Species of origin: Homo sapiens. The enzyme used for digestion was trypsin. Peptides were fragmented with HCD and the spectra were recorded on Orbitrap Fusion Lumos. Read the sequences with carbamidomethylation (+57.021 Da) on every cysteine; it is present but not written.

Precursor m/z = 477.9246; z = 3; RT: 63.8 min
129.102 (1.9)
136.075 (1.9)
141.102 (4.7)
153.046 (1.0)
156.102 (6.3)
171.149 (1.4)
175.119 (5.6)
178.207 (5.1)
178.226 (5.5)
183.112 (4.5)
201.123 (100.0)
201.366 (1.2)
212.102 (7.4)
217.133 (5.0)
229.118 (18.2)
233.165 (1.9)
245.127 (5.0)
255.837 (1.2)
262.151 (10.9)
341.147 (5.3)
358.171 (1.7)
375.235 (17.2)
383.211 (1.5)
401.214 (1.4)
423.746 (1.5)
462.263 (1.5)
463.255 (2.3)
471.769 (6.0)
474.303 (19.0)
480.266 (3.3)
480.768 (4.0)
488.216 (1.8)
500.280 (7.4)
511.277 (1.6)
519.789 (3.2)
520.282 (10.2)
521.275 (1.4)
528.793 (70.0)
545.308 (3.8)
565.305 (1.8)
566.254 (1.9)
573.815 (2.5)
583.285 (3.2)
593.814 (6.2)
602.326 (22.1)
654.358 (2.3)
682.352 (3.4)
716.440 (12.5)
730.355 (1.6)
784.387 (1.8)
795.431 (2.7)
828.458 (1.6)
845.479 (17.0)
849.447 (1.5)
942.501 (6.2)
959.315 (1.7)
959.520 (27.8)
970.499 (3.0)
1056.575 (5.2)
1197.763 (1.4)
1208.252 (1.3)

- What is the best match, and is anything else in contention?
  DIFPNEK(gg)VLSR
Posterior probability: 0.99

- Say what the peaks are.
  175.12 y1+ | 201.12 a2+ | 212.10 internal-PN | 229.12 b2+ | 245.13 y2-NH3+ | 262.15 y2+ | 341.15 internal-PNE | 375.24 y3+ | 474.30 y4+ | 480.27 y7++ | 488.22 internal-FPNE | 519.79 y8-H2O++ | 520.28 y8-NH3++ | 528.79 y8++ | 583.29 internal-PNEK(gg) | 593.81 y9-NH3++ | 602.33 y9++ | 682.35 internal-PNEK(gg)V | 716.44 y5+ | 795.43 internal-PNEK(gg)VL | 828.46 y6-NH3+ | 845.48 y6+ | 942.50 y7-NH3+ | 959.52 y7+ | 1056.58 y8+

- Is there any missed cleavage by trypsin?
  Missed cleavages: none.

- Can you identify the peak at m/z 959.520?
  The ion y7+ gives the peak at m/z 959.520; it corresponds to the last 7 residues (NEKVLSR), charge 1+.

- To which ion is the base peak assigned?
  m/z 201.123: a2+, the first 2 residues (DI), charge 1+, minus CO.

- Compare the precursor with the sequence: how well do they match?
  From the calculated m/z, 477.9245, an error of +0.1 ppm follows.